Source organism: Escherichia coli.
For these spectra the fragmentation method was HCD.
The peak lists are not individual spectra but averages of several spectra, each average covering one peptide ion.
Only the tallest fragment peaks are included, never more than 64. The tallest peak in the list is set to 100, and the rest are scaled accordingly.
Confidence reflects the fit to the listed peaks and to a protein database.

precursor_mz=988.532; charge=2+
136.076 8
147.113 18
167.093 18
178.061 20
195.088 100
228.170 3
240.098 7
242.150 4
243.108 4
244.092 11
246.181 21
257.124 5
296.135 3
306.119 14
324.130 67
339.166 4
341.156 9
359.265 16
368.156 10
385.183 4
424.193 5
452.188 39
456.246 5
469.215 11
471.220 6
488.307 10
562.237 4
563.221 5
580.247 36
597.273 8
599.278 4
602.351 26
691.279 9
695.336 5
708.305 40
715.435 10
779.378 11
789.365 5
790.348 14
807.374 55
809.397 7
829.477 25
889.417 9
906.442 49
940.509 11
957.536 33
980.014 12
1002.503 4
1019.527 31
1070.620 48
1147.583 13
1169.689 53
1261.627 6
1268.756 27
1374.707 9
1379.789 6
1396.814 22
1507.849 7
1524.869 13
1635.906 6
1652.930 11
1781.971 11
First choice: GHEQQQVVIQNINELVK
Reliability: 0.99
Modified residues: none; Monoisotopic mass: 1975.0487 Da; Matched intensity: 92%; Bonds covered: 15 of 16; Species: Escherichia coli
Fragment ions:
| m/z | ion |
|---|---|
| 147.11 | y(1) |
| 246.18 | y(2) |
| 359.27 | y(3) |
| 488.31 | y(4) |
| 602.35 | y(5) |
| 715.44 | y(6) |
| 829.48 | y(7) |
| 957.54 | y(8) |
| 1070.62 | y(9) |
| 1169.69 | y(10) |
| 1268.76 | y(11) |
| 1396.81 | y(12) |
| 1524.87 | y(13) |
| 1652.93 | y(14) |
| 1781.97 | y(15) |
| 195.09 | b(2) |
| 324.13 | b(3) |
| 452.19 | b(4) |
| 580.25 | b(5) |
| 708.31 | b(6) |
| 807.37 | b(7) |
| 906.44 | b(8) |
| 1019.53 | b(9) |
| 1147.58 | b(10) |
| 1261.63 | b(11) |
| 1374.71 | b(12) |
| 809.40 | b(14)++ |
| 228.17 | y(2)-H2O |
| 940.51 | y(8)-NH3 |
| 1379.79 | y(12)-NH3 |
| 1507.85 | y(13)-NH3 |
| 1635.91 | y(14)-NH3 |
| 306.12 | b(3)-H2O |
| 562.24 | b(5)-H2O |
| 563.22 | b(5)-NH3 |
| 691.28 | b(6)-NH3 |
| 789.37 | b(7)-H2O |
| 790.35 | b(7)-NH3 |
| 889.42 | b(8)-NH3 |
| 1002.50 | b(9)-NH3 |
| 167.09 | a(2) |
| 296.14 | a(3) |
| 424.19 | a(4) |
| 779.38 | a(7) |
| 980.01 | parent-NH3++ |
| 242.15 | int IQ |
| 243.11 | int QN |
| 244.09 | int NE |
| 257.12 | int QQ |
| 385.18 | int QQQ |
| 456.25 | int NELV |
| 471.22 | int NINE |